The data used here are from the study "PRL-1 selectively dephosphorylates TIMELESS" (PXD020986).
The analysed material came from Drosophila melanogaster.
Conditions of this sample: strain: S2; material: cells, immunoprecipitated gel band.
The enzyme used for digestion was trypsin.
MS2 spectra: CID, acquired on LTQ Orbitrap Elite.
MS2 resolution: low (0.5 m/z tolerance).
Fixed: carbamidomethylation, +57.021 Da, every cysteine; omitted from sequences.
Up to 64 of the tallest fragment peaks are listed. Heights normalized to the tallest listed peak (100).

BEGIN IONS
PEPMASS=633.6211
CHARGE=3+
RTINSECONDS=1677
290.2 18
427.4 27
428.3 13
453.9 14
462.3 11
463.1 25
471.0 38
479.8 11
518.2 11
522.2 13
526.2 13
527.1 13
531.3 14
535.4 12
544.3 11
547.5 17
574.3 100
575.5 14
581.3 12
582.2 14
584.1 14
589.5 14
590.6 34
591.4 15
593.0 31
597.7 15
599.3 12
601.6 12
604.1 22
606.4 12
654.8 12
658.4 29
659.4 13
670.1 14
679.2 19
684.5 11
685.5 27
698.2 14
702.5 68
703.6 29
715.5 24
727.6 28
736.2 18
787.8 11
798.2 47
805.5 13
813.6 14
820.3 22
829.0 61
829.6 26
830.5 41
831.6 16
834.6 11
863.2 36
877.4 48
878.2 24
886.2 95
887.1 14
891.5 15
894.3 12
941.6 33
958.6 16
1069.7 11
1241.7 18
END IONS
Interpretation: KNWNDGPEQQQFHDR [99%]
PTMs: none; Chemical formula: C81H115N27O27; Error: -2.2 ppm; Matched intensity: 58%; Residues the ladder does not order: none
Peak identities:
| m/z | ion |
|---|---|
| 290.2 | y2 |
| 427.4 | y3 |
| 462.3 | b8-H2O(2+) |
| 471.0 | y7-H2O(2+) or b8(2+) |
| 479.8 | y7(2+) |
| 535.4 | b9(2+) or y8-H2O(2+) |
| 544.3 | y8(2+) |
| 574.3 | y4 |
| 575.5 | y4 13C |
| 590.6 | b10-H2O(2+) |
| 593.0 | y9(2+) |
| 658.4 | b5 |
| 659.4 | b5 13C |
| 679.2 | y11(2+) |
| 684.5 | y5-H2O |
| 702.5 | y5 |
| 703.6 | y5 13C |
| 715.5 | b6 |
| 736.2 | y12(2+) |
| 805.5 | b13(2+) |
| 829.0 | y13(2+) |
| 830.5 | y6 |
| 831.6 | y6 13C |
| 863.2 | b14(2+) |
| 886.2 | y14(2+) |
| 941.6 | b8 |
| 958.6 | y7 |
| 1069.7 | b9 |
| 1241.7 | y10 |